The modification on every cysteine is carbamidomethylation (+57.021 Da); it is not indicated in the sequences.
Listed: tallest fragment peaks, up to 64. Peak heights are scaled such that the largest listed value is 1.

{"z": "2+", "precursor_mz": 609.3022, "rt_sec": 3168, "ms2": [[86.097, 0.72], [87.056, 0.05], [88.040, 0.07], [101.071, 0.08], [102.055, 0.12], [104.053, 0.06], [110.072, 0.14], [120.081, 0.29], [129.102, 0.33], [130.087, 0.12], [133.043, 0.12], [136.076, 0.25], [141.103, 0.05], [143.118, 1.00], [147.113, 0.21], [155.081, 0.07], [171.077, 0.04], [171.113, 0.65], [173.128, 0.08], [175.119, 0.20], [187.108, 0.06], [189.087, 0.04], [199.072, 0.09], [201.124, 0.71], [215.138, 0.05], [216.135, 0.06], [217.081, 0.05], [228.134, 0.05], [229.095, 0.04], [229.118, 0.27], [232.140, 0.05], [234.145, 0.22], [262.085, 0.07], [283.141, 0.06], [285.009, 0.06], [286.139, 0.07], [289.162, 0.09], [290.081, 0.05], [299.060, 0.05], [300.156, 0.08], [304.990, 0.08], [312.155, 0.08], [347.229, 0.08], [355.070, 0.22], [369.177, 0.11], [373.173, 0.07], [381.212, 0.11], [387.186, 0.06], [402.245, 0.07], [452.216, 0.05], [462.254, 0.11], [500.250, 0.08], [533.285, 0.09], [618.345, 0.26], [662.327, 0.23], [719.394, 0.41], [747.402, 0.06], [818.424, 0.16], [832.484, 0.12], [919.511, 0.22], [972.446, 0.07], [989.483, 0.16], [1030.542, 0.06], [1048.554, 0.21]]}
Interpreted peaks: y1 +R = 175.12; y2 +N = 289.16; y3 +I = 402.25; y4 +M = 533.29; y5 +E = 662.33; y7 +GV = 818.42; y9 +GN = 989.48; b2 +DL = 229.12; b3 +G = 286.14; y9-NH3 = 972.45; a1 = 88.04; a2 = 201.12; internal-GNG = 229.10; imm L/I = 86.10; imm N = 87.06; imm E = 102.06; imm M = 104.05
First choice: DLGNGVEMINR
How sure: 99%
Modifications: none; Formula: C49H84N16O18S; Matched intensity: 32%; Bonds covered: 8 of 10; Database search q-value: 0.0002; Stretches of unproven order: D1-L2, G5-V6

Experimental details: Digestion enzyme: trypsin. The peptide ions were fragmented by HCD; the mass spectrometer was Q Exactive HF-X.